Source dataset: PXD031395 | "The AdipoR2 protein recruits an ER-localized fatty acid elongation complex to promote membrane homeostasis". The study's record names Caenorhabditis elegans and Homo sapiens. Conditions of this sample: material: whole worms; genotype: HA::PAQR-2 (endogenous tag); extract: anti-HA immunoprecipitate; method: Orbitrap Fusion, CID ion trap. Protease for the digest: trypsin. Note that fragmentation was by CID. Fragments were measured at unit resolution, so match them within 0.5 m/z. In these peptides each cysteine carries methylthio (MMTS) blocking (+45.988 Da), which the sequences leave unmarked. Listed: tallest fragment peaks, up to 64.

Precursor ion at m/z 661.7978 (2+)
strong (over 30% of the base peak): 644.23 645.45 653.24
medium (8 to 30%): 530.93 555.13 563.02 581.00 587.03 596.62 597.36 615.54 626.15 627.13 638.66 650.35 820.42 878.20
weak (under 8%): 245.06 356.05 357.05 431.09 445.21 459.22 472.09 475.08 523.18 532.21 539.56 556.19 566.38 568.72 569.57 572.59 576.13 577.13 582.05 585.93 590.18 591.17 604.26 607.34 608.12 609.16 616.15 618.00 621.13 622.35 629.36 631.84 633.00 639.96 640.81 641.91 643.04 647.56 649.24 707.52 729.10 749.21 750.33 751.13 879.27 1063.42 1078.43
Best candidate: MLSIEQCPNNK
Probability: 98%
Mods: only the fixed ones
Chemical formula: C53H91N15O18S3
Intensity explained: 27%
From protein: T-complex protein 1 subunit epsilon (cct-5, P47209)
Protein's organism: Caenorhabditis elegans
Observed mass: 1321.581 Da
Interpreted peaks: [(245.06, "b2"), (445.21, "b4"), (530.93, "y9-H2O²⁺"), (596.62, "y10²⁺"), (604.26, "y5-NH3"), (621.13, "y5"), (653.24, "p-H2O²⁺"), (749.21, "y6"), (878.20, "y7"), (879.27, "y7 isotope"), (1078.43, "y9")]